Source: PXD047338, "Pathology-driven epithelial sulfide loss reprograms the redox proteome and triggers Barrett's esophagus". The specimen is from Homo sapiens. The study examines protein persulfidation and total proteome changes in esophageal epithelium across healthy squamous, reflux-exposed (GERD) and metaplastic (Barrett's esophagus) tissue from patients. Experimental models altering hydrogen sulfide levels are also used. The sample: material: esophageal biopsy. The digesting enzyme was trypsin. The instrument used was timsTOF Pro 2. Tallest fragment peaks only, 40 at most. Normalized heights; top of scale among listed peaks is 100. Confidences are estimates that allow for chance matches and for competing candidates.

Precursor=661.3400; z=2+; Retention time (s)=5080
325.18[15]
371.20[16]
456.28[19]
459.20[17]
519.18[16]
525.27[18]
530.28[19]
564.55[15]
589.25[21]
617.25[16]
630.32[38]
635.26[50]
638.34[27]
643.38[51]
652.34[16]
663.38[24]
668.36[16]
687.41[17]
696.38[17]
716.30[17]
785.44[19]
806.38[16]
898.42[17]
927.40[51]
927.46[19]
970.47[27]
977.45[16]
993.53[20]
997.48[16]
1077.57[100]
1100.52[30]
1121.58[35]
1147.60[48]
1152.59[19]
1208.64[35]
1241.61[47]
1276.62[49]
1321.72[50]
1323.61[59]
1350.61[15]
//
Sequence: unknown
Neutral mass: 1320.665 Da